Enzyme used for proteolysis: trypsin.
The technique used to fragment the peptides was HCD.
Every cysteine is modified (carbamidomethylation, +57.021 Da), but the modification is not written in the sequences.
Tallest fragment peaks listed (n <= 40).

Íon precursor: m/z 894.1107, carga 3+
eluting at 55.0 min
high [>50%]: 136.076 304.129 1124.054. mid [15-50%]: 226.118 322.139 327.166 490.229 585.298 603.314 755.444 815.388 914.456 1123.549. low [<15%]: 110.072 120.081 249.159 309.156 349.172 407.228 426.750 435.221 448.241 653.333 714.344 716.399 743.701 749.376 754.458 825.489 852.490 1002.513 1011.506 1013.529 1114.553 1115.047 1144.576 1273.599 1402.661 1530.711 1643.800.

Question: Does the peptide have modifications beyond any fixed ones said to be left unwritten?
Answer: No, none to report.

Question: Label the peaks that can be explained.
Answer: y3 at 349.172; y4 at 448.241; y5 at 585.298; y6 at 714.344; y7 at 815.388; y8 at 914.456; y9 at 1013.529; y10 at 1144.576; y11 at 1273.599; y12 at 1402.661; y13 at 1530.711; y14 at 1643.800; y19(2+) at 1123.549; b3 at 322.139; b4 at 435.221; y19-H2O(2+) at 1114.553; y19-NH3(2+) at 1115.047; b3-H2O at 304.129; a4 at 407.228; PQ internal at 226.118; PQT-H2O internal at 309.156; PQT internal at 327.166; PQTY internal at 490.229; PQTYI internal at 603.314; PQTYII internal at 716.399; Imm-H at 110.072; Imm-Y at 136.076; y19(2+)+i at 1124.054

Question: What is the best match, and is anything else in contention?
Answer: GTYLPQTYIIQEEMVVTEHVSDK (firm, 99%)

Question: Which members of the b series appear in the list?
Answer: b3 and b4.

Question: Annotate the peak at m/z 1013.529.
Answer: At m/z 1013.529: y9, corresponding to the last 9 residues (VVTEHVSDK), charge 1+.

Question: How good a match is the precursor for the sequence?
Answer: By calculation the m/z is 894.1107, which means an error of 0.0 ppm.